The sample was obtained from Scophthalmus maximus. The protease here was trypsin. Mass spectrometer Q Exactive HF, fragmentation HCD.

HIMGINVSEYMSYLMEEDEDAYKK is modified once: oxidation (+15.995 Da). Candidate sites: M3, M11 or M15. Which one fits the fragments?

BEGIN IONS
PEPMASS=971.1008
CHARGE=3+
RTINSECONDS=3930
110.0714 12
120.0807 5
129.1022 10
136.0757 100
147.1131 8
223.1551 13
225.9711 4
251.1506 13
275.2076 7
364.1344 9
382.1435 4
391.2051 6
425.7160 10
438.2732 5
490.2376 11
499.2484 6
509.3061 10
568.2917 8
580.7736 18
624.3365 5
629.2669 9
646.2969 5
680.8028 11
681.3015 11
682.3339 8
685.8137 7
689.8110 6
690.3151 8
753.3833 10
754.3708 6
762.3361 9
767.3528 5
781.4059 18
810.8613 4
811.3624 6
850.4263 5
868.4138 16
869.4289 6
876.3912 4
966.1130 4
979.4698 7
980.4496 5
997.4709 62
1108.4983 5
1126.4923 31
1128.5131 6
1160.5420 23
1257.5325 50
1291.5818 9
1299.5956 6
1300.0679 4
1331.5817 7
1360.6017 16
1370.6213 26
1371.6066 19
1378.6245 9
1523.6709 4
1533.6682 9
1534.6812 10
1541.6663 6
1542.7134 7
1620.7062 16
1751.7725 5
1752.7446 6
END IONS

The site is M3, that is, HIM[Oxidation]GINVSEYMSYLMEEDEDAYKK. The observation of b10^2+ at 580.7736, b9 at 997.4709 and b10 at 1160.5420 is consistent with M3 and inconsistent with M11. For b9 at 997.4709, y10 at 1257.5325 and y11 at 1370.6213, M3 gives a match and placement on M15 gives none.

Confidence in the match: very high, 99%
Fragment matches:
110.0714 → imm H
129.1022 → y1-18
136.0757 → imm Y
147.1131 → y1
223.1551 → a2
251.1506 → b2
275.2076 → y2
364.1344 → internal-YMS-18
382.1435 → internal-YMS
391.2051 → b7^2+
425.7160 → b8-18^2+
438.2732 → y3
490.2376 → b9-18^2+
499.2484 → b9^2+
509.3061 → y4
568.2917 → b5
580.7736 → b10^2+
624.3365 → y5
629.2669 → y10^2+
646.2969 → b11^2+
680.8028 → b12-18^2+
681.3015 → b12-17^2+
682.3339 → b6
685.8137 → y11^2+
689.8110 → b12^2+
690.3151 → b12^2+ isotope
753.3833 → y6
762.3361 → b13-18^2+
767.3528 → y12^2+
781.4059 → b7
810.8613 → y13^2+
811.3624 → y13^2+ isotope
850.4263 → b8-18
868.4138 → y7
876.3912 → y14^2+
979.4698 → b9-18
980.4496 → b9-17
997.4709 → b9
1108.4983 → y9-18
1126.4923 → y9
1160.5420 → b10
1257.5325 → y10
1291.5818 → b11
1360.6017 → b12-18
1370.6213 → y11
1378.6245 → b12
1523.6709 → b13-18
1533.6682 → y12
1534.6812 → y12 isotope
1541.6663 → b13
1620.7062 → y13
1751.7725 → y14